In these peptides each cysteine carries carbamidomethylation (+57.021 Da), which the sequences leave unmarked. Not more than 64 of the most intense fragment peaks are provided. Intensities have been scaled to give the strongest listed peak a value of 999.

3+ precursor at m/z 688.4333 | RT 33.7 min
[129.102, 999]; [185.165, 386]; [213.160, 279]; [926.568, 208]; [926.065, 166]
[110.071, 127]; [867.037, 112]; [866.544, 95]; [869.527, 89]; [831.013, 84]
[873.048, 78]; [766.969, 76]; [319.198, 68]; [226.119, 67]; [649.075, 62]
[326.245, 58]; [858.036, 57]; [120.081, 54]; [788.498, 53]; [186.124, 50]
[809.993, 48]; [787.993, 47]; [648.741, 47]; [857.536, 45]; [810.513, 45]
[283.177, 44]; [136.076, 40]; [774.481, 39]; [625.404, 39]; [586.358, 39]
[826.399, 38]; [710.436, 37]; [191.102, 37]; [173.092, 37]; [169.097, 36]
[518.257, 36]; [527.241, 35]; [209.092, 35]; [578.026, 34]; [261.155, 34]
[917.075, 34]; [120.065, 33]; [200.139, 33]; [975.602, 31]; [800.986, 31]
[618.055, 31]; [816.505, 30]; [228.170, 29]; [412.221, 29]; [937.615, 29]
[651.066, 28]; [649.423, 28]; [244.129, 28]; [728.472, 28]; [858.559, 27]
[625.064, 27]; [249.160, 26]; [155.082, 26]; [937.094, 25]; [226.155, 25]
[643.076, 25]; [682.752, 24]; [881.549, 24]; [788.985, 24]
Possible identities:
1. IVLYFKLRSKKTPAVKAT: probable
Molecular formula: C98H167N25O23
Share of listed intensity explained: 38%
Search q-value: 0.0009
Source protein: ATP synthase F(0) complex subunit k, mitochondrial (ATP5MK, Q96IX5)
Taxon: Homo sapiens
Observed mass: 2062.278 Da
Residues the ladder does not order: Y4-T12, A14-V15
Fragment ions: 120.065 -> y1 +T, 191.102 -> y2 +A, 319.198 -> y3 +K, 586.358 -> y6 +PAV, 869.527 -> y15++, 926.065 -> y16++ +L, 975.602 -> y17++ +V, 213.160 -> b2 +IV, 326.245 -> b3 +L, 787.993 -> b13++, 873.048 -> b15++ +AV, 937.094 -> b16++ +K, 173.092 -> y2-H2O, 926.568 -> y9-NH3, 185.165 -> a2, 682.752 -> precursor-NH3+++, 120.081 -> F immonium, 136.076 -> Y immonium, 788.498 -> b13++ isotope

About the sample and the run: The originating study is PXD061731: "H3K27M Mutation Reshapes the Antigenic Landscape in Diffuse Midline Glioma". In terms of species, the sample is from Homo sapiens. Conditions of this sample: strain: BT245; material: cells; genotype: H3K27M knockout (mutant H3F3A allele disrupted); health: diffuse midline glioma, H3K27-altered; treatment: untreated; medium: tumour stem medium; extract: HLA class I immunoprecipitation (W6/32). No protease step here; the peptides were measured undigested. Fragment spectra were generated by HCD and measured on Orbitrap Exploris 480.